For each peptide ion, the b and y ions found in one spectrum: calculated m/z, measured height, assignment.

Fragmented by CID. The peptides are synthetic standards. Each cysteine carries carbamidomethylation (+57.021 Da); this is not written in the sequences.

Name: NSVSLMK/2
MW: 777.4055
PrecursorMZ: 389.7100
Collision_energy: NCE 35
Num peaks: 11
147.113 38 y1
202.082 37 b2
278.153 6 y2
289.173 3 y5++
301.151 20 b3
332.689 32 y6++
478.269 49 y4
501.267 10 b5
577.338 100 y5
632.307 8 b6
664.370 26 y6

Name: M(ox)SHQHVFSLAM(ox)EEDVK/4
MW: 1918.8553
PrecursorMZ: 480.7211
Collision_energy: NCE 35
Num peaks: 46
147.113 1 y1
181.108 1 y3++
213.089 1 b5+++
235.075 1 b2
246.111 16 b6+++
246.181 16 y2
295.134 1 b7+++
310.150 1 y5++
319.129 1 b5++
324.145 1 b8+++
361.208 4 y3
368.663 2 b6++
372.134 1 b3
383.668 25 y6++
385.519 4 b10+++
419.187 7 y7++
434.530 59 b11+++
442.198 3 b7++
474.231 3 y12+++
475.729 1 y8++
485.714 4 b8++
490.251 7 y4
500.192 1 b4
516.917 1 y13+++
519.245 2 y9++
542.256 27 b9++
558.901 21 b14+++
562.603 1 y14+++
577.774 100 b10++
591.924 4 b15+++
592.779 1 y10++
619.293 35 y5
637.251 1 b5
642.313 1 y11++
651.292 17 b11++
715.813 9 b12++
736.320 1 b6
766.329 10 y6
780.334 1 b13++
837.848 5 b14++
843.401 1 y14++
883.388 1 b7
887.382 1 b15++
970.420 1 b8
1083.504 1 b9
1154.541 1 b10

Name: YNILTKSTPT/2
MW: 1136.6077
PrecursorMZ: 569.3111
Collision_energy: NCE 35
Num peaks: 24
217.118 44 y2
267.150 1 y5++
278.114 87 b2
317.674 1 y6++
318.166 3 y3
367.216 1 b6++
374.216 1 y7++
391.198 52 b3
405.198 1 y4
410.732 1 b7++
430.758 2 y8++
461.256 1 b8++
504.282 18 b4
509.782 7 b9++
533.293 23 y5
605.329 8 b5
634.341 70 y6
733.424 4 b6
747.425 100 y7
820.456 4 b7
860.509 50 y8
921.504 70 b8
974.552 3 y9
1018.557 1 b9

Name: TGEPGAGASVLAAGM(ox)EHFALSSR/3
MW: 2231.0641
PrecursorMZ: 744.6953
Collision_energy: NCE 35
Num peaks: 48
262.151 1 y2
267.156 1 y5++
288.119 15 b3
349.183 2 y3
385.172 1 b4
409.219 1 y7++
442.193 2 b5
462.267 1 y4
473.741 2 y8++
513.230 13 b6
533.304 2 y5
547.258 1 y9++
570.252 3 b7
575.769 10 y10++
611.288 8 y11++
641.289 4 b8
646.806 11 y12++
680.373 6 y6
703.348 24 y13++
728.321 3 b9
752.882 9 y14++
776.857 1 b17++
796.398 41 y15++
817.432 2 y7
827.389 3 b10
831.917 20 y16++
850.391 1 b18++
860.428 100 y17++
885.909 1 b19++
895.946 20 y18++
924.457 31 y19++
942.451 1 b20++
946.474 1 y8
985.967 1 b21++
1011.511 1 b12
1082.548 1 b13
1093.510 1 y9
1139.569 1 b14
1150.531 2 y10
1221.568 2 y11
1286.604 1 b15
1292.605 1 y12
1405.689 1 y13
1415.647 1 b16
1504.758 1 y14
1591.790 1 y15
1662.827 1 y16
1770.812 1 b19

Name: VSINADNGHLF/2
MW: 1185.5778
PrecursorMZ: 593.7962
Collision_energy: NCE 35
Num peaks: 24
187.108 14 b2
279.170 9 y2
294.150 10 y5++
300.192 12 b3
387.182 6 y7++
414.235 15 b4
416.229 5 y3
444.204 8 y8++
454.715 18 b9++
473.251 19 y4
485.272 21 b5
500.746 94 y9++
511.257 99 b10++
544.262 36 y10++
587.294 21 y5
600.299 5 b6
702.321 85 y6
714.342 5 b7
773.358 79 y7
887.401 100 y8
908.422 13 b9
1000.485 32 y9
1021.506 12 b10
1087.517 16 y10

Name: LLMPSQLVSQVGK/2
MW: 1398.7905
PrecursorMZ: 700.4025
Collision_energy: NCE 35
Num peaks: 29
204.134 1 y2
227.175 10 b2
303.203 2 y3
309.184 1 y6++
358.216 6 b3
365.727 1 y7++
429.756 1 y8++
431.261 1 y4
455.269 1 b4
473.272 1 y9++
518.293 13 y5
521.798 51 y10++
542.301 1 b5
587.318 100 y11++
617.362 7 y6
643.860 2 y12++
670.359 3 b6
730.446 5 y7
783.443 3 b7
858.504 2 y8
882.512 8 b8
945.536 3 y9
969.544 1 b9
1042.589 96 y10
1097.602 3 b10
1173.630 17 y11
1196.671 10 b11
1253.692 1 b12
1286.714 1 y12

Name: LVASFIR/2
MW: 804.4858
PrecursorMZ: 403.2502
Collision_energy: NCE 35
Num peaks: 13
175.119 1 y1
213.160 39 b2
284.197 4 b3
288.203 2 y2
297.174 1 y5++
346.708 1 y6++
371.229 2 b4
435.271 3 y3
518.297 1 b5
522.303 9 y4
593.341 100 y5
631.381 1 b6
692.409 2 y6

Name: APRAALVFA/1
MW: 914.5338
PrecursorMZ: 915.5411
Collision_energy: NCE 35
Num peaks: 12
325.198 11 b3
336.192 2 y3
396.235 5 b4
449.276 1 y4
467.272 6 b5
520.313 3 y5
580.357 16 b6
591.350 11 y6
679.425 25 b7
747.451 65 y7
826.493 50 b8
844.504 100 y8